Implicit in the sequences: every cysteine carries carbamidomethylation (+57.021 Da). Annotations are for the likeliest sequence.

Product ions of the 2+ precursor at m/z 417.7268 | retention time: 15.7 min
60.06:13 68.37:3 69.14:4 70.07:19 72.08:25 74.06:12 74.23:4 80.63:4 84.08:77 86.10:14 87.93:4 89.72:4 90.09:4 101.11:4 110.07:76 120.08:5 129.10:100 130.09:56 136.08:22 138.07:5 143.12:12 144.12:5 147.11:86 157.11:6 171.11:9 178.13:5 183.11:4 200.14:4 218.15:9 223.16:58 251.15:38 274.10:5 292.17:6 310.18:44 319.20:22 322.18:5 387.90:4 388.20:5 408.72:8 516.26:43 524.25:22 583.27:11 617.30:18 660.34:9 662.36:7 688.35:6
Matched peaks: 147.11 y1+, 218.15 y2+, 319.20 y3+, 516.26 b4+, 617.30 b5+, 688.35 b6+, 129.10 y1-H2O+, 130.09 y1-NH3+, 200.14 y2-H2O+, 660.34 y6-H2O+, 408.72 p-H2O++, 70.07 immonium P, 74.06 immonium T, 84.08 immonium K-NH3, 101.11 immonium K, 120.08 immonium F
Call: RPFDTAK
P(correct): 0.95
Alternative assignments: none
Modifications: none | Formula: C37H59N11O11 | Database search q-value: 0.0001 | Protein: Spore copper-dependent laccase (Outer coat) (BATR1942_00660, A0ABN3Z8T9) | Residues: 434-440 | Organism: Bacillus atrophaeus | Measured neutral mass: 833.439 Da

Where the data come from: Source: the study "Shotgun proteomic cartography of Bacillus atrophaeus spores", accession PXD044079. In terms of species, the sample is from Bacillus atrophaeus ATCC 9372. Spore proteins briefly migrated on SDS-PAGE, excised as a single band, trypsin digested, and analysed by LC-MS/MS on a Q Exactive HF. Recorded for this sample: strain: ATCC 9372; material: spores; extract: SDS-PAGE single band, trypsin digest. Cleavage enzyme: trypsin. Spectra were acquired on Q Exactive HF.